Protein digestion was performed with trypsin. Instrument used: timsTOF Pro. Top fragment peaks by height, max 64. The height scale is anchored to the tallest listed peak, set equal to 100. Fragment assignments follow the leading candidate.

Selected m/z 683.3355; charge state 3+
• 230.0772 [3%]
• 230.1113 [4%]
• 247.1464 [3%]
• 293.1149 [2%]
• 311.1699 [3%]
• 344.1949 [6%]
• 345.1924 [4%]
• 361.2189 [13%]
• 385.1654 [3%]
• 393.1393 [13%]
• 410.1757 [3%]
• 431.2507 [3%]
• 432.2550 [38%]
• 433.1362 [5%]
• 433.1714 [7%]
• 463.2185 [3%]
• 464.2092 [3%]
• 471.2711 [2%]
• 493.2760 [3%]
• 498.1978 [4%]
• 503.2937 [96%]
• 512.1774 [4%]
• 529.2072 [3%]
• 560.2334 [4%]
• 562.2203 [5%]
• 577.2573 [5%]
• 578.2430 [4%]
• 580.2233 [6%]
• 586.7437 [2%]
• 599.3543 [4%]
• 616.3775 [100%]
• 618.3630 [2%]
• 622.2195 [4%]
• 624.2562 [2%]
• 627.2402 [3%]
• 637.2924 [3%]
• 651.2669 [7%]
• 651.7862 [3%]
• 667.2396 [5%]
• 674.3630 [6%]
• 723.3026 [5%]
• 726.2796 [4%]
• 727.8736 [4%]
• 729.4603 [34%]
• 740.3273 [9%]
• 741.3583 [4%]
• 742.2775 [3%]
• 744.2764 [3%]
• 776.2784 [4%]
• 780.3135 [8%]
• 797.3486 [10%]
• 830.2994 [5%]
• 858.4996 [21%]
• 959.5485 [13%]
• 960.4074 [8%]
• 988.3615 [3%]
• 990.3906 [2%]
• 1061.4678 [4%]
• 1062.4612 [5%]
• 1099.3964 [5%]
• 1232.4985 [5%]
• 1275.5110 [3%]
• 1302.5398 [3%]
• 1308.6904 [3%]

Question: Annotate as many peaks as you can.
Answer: 361.2189: y(3) +SVR; 432.2550: y(4) +A; 503.2937: y(5) +A; 616.3775: y(6) +L; 729.4603: y(7) +I; 858.4996: y(8) +E; 959.5485: y(9) +T; 1308.6904: y(12) +GYE; 463.2185: b(4); 577.2573: b(5) +N; 740.3273: b(6) +Y; 797.3486: b(7) +G; 960.4074: b(8) +Y; 344.1949: y(3)-NH3; 599.3543: y(6)-NH3; 471.2711: y(9)-H2O++; 560.2334: b(5)-NH3; 723.3026: b(6)-NH3; 780.3135: b(7)-NH3; 230.0772: int. DN; 230.1113: int. AAS; 293.1149: int. YE; 393.1393: int. YDN; 498.1978: int. NYGY

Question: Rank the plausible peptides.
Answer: AIYDNYGYETEILAASVR (prob. 0.99)

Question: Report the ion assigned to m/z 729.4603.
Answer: The ion y(7) accounts for m/z 729.4603: the last 7 residues (ILAASVR), charge 1+.

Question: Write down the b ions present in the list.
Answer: b4, b5, b6, b7 and b8.

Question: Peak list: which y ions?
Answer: y3, y4, y5, y6, y7, y8, y9 and y12.

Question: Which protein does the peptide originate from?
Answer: Probable transaldolase (tal, B8H6D3), residues 149 to 166.